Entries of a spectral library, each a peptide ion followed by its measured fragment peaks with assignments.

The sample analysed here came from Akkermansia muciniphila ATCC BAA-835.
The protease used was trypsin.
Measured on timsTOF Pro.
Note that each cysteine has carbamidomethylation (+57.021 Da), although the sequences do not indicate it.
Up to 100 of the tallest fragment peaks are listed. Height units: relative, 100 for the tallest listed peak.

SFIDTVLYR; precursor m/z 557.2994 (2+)
207.110|5 [a2]
218.148|12
233.167|6
235.111|6 [b2]
246.183|7
294.340|2
302.157|8
316.147|6 [int. DTV]
333.209|6
339.188|7
341.183|4
341.251|10
384.212|4
389.221|7
399.237|8
403.237|7
416.228|3
431.749|5
432.222|6
432.245|6
437.187|6
448.710|7
451.264|42 [y3]
454.263|6
463.205|6
488.225|4
500.292|7
505.241|5
513.789|5 [y8++]
533.296|4
548.268|9
549.766|7
550.334|27 [y4]
598.290|6
616.340|2
651.128|1
651.374|54 [y5]
673.386|11
678.346|10
712.180|5
716.434|5
718.375|2
730.395|7
731.400|7
746.395|6
748.388|7 [y6-H2O]
749.402|5
766.365|6
766.405|100 [y6]
772.460|10
788.512|5
833.465|5
861.489|2 [y7-H2O]
870.371|7
879.472|10
879.492|65 [y7]
881.519|6
883.465|7
889.489|6
894.503|2
928.354|5
932.518|3
Certainty: firm

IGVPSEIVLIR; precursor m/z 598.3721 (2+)
225.160|1
288.082|1
314.132|4 [int. PSE]
427.209|1
500.352|7 [y4]
526.282|2 [int. PSEIV]
561.354|3
589.367|1 [p-H2O++]
613.434|6 [y5]
627.379|4
742.478|5 [y6]
747.434|5
829.511|11 [y7]
839.496|2
908.546|1 [b9]
926.564|100 [y8]
1008.508|1
1025.628|8 [y9]
1082.652|2 [y10]
Certainty: firm

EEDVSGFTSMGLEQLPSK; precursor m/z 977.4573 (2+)
260.137|1
286.137|1
295.174|3
331.199|16 [y3]
332.191|4
356.103|2 [b3-H2O]
357.112|1
359.169|2
374.121|11 [b3]
393.185|1
419.196|2
421.242|1
427.182|9
433.177|2
444.279|11 [y4]
445.196|2
452.245|1
461.157|3
464.247|2
473.179|5
473.192|3 [b4]
474.190|4
474.233|1
483.198|2
489.205|1
496.207|2
506.219|2
522.215|2
524.194|1
542.206|7 [b5-H2O]
558.293|1
560.220|9 [b5]
563.204|1
571.229|1
572.334|1 [y5]
572.349|2
573.346|4
577.295|2
579.254|2
581.228|1
589.254|2
591.241|1
599.225|4 [b6-H2O]
605.262|2
617.196|1
617.238|4 [b6]
626.313|1
665.236|2
698.438|2
700.288|3
701.378|7 [y6]
708.314|1
732.363|1 [y14-H2O++]
736.309|8 [a7]
736.332|1
742.872|2
746.292|3 [b7-H2O]
747.319|3
747.360|2
748.388|1
749.267|2
757.343|2
762.861|1
763.875|1
764.312|14 [b7]
766.284|2
775.360|2
789.921|1
804.837|2
829.389|2
847.339|3 [b8-H2O]
848.412|1 [y16++]
848.914|2 [y16++ iso1]
849.911|3
865.351|8 [b8]
871.482|16 [y8]
874.497|1
898.353|1
934.377|4 [b9-H2O]
936.339|1
959.518|1
968.442|14 [p-H2O++]
969.983|3
980.052|2
1000.348|1
1003.498|1
1065.419|2 [b10-H2O]
1083.513|2
1089.561|3 [y10]
1108.463|1
1157.510|1
1182.445|2
1190.575|2
1190.620|2 [y11]
1218.240|1
1595.706|4
1625.596|1
1892.899|5
1935.880|30
1953.908|100 [p]
Certainty: firm